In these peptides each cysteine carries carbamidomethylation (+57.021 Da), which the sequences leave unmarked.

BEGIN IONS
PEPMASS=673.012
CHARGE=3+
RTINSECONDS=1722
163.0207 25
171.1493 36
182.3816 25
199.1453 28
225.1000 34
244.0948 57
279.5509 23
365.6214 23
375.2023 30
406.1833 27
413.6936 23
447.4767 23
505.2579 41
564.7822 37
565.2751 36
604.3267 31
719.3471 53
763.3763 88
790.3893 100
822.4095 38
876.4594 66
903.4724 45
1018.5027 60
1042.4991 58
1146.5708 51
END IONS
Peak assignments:
375.20 → y3
822.41 → y7
1042.50 → y9
763.38 → b7
876.46 → b8
Best hit: TPDHVVNIVGYGNYINNK
Certainty: 90%
Formula: C90H137N25O28
Backbone bonds with an ion: 5 of 17
Precursor neutral mass: 2016.014 Da
Residues the ladder does not order: T1-N7, G10-Y11, G12-I15, N16-K18

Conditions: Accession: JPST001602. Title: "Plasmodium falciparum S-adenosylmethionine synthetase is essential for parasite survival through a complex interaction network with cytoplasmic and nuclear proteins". Sample conditions: organism: Plasmodium falciparum; strain: NF54; extract: streptavidin pull-down of biotinylated proteins; method: nanoLC-MS/MS Orbitrap Exploris 480 DDA positive mode. Digestion enzyme: trypsin. The experiment used HCD for fragmentation.